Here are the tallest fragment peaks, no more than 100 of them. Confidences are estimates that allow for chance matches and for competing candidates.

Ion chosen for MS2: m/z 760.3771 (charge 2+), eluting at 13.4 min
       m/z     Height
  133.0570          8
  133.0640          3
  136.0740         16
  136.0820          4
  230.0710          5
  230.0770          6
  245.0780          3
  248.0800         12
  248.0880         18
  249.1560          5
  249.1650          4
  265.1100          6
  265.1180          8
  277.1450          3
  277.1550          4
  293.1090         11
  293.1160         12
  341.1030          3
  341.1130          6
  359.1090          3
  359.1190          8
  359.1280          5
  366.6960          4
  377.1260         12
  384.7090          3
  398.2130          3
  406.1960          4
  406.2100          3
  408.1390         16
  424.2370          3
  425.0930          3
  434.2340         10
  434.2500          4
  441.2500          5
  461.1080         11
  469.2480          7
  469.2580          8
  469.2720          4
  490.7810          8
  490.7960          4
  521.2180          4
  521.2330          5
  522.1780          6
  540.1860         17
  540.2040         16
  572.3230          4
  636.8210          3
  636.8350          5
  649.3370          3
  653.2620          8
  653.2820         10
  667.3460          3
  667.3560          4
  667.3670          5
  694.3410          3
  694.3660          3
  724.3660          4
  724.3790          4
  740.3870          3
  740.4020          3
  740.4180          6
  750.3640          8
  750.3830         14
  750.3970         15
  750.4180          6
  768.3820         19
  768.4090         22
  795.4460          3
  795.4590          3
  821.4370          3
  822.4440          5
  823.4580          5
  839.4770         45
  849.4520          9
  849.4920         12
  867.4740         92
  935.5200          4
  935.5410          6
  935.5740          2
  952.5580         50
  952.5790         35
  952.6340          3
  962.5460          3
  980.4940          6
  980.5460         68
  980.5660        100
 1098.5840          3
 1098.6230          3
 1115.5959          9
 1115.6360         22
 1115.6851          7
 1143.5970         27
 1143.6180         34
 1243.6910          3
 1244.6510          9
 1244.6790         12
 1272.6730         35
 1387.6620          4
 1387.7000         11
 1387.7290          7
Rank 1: RPGSAPTTVIYEDN - firm
Mods: none
Formula: C65H102N18O24
Calculated monoisotopic mass: 1518.7314 Da
Precursor error: +5.4 ppm
Cleavages seen: 9 of 13
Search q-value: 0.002
Protein: Immunoglobulin lambda variable 6-57 (IGLV6-57, P01721)
Position in protein: 59-72
Species: Homo sapiens
Observed mass: 1518.740 Da
Order taken from the database: R1-S4, P6-T7
Ion assignments:
mz,ion
133.0640,y1
136.0740,immonium Y
230.0770,y2-H2O
248.0880,y2
359.1190,y3-H2O
377.1260,y3
384.7090,b8++
398.2130,b4
406.1960,int(IYE)
408.1390,int(YED)
434.2340,b9++
469.2480,b5
490.7810,b10++
521.2330,int(IYED)
522.1780,y4-H2O
540.1860,y4
572.3230,b11++
636.8350,b12++
649.3370,b7-H2O
653.2820,y5
667.3560,b7
694.3410,b13++
740.4020,a8
750.3830,b8-H2O
768.4090,b8
839.4770,a9
849.4520,b9-H2O
867.4740,b9
952.5580,a10
962.5460,b10-H2O
980.5460,b10
1115.6360,a11
1143.6180,b11
1244.6790,a12
1272.6730,b12
1387.7000,b13

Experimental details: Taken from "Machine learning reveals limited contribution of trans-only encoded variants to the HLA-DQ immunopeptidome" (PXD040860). The sample comes from Homo sapiens. The sample: run type: fraction series; strain: IHW09093; material: HLA-homozygous B lymphoblastoid cells; medium: RPMI with 15% fetal bovine serum and sodium pyruvate; extract: HLA-DQ-bound peptides (SPVL3 antibody affinity eluate); fraction: RP-HPLC fraction 18. These are peptides measured without any protease digest. The data come from TripleTOF 5600.